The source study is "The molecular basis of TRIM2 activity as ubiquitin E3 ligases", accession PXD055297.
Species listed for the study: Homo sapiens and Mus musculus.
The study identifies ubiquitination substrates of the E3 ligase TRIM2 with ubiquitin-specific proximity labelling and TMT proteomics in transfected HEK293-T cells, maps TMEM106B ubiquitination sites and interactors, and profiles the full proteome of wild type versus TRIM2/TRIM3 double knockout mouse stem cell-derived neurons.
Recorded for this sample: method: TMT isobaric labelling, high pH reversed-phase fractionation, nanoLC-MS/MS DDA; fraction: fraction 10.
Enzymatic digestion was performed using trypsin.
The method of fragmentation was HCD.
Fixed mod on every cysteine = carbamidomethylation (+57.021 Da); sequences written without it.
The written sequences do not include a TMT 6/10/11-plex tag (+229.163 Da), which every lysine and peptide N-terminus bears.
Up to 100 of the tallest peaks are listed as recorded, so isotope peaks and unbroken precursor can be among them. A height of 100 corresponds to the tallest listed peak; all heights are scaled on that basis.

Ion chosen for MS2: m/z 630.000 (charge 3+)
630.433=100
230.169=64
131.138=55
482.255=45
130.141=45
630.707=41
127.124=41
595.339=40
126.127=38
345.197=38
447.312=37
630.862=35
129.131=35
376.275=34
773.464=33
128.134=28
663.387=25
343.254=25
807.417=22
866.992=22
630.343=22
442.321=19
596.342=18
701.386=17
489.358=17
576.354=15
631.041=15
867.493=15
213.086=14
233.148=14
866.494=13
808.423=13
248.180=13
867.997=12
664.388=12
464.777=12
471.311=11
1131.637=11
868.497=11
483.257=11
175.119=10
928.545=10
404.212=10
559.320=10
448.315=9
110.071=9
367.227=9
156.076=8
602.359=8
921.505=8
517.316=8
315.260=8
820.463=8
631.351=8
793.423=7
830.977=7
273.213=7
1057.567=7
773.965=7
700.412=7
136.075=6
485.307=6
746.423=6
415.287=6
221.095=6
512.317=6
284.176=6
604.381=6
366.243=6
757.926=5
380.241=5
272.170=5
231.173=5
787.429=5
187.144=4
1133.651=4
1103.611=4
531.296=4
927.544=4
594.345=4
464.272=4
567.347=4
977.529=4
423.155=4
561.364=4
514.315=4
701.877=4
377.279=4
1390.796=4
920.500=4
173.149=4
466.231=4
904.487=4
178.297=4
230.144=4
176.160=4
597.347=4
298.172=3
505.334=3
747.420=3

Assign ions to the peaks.
376.275 [y_1 +K]; 447.312 [y_2 +A]; 576.354 [y_3 +E]; 663.387 [y_4 +S]; 367.227 [b_1 +H]; 482.255 [b_2 +D]; 595.339 [b_3 +I]; 298.172 [b_3^2]; 807.417 [b_5 +PD]; 404.212 [b_5^2]; 920.500 [b_6 +L]; 977.529 [b_7 +G]; 746.423 [y_5-CH4SO]; 904.487 [y_7-CH4SO]; 567.347 [a_3]; 110.071 [immonium H]; 230.169 [tag ion]; 126.127 [reporter]; 127.124 [reporter]; 128.134 [reporter]; 129.131 [reporter]; 130.141 [reporter]; 131.138 [reporter]; 231.173 [tag ion M+1]; 377.279 [y_1 M+1]; 448.315 [y_2 M+1]; 483.257 [b_2 M+1]; 596.342 [b_3 M+1]; 597.347 [b_3 M+2]; 664.388 [y_4 M+1]; 747.420 [y_5-CH4SO M+1]; 808.423 [b_5 M+1]

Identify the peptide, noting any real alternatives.
HDIPDLGTM[+15.9949]SEAK
Chance of being right: 99%

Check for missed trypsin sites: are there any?
No site was missed.

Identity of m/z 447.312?
m/z 447.312 represents y_2, namely the last 2 residues (AK), charge 1+.

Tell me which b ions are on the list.
b1, b2, b3, b5, b6 and b7.

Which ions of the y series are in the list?
y1, y2, y3 and y4.